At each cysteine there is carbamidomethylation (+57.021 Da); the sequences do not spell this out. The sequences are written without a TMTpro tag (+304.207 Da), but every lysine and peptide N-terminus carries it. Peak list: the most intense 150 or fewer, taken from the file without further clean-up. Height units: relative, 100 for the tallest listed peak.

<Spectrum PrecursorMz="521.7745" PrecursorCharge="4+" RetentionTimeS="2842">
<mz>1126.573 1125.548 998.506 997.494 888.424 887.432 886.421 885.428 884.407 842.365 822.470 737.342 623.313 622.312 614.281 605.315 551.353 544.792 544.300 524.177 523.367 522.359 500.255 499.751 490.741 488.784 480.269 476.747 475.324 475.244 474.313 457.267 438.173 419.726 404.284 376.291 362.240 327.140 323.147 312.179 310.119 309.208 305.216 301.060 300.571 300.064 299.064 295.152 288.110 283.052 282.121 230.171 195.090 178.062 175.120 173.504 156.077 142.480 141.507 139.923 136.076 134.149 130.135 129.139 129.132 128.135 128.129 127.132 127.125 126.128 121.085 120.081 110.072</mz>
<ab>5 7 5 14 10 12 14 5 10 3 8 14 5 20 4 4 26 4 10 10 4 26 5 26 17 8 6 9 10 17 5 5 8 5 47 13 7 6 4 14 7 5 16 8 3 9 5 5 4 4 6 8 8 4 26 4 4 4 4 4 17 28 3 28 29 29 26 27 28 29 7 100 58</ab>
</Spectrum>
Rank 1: VFVDGHQLFDFYHR, probability 99%
Calculated mass: 2083.0600 Da | Bond coverage: 11 of 13 | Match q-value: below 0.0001 | Protein match: Galectin-related protein (Lgalsl, Q8VED9) | Protein positions: 137-150 | Protein's organism: Mus musculus | Order not fixed by the main ion series: V3-G5
Identified fragments:
175.12,y1
312.18,y2
475.24,y3
622.31,y4
737.34,y5
884.41,y6
997.49,y7
1125.55,y8
404.28,b1
551.35,b2
822.47,b5
480.27,b6 2+
544.30,b7 2+
295.15,y2-NH3
490.74,y7-NH3 2+
376.29,a1
195.09,int(GH)
323.15,int(GHQ)
438.17,int(DGHQ)
110.07,imm. H
120.08,imm. F
136.08,imm. Y
305.22,intact tag
126.13,reporter
127.13,reporter
127.13,reporter
128.13,reporter
128.14,reporter
129.13,reporter
129.14,reporter
130.14,reporter
134.15,reporter
121.09,imm. F isotope
623.31,y4 isotope
998.51,y7 isotope

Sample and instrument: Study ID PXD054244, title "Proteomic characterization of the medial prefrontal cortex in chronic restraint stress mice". Origin (species): Mus musculus. Digestion enzyme: trypsin. Analysis was carried out on Orbitrap Fusion Lumos.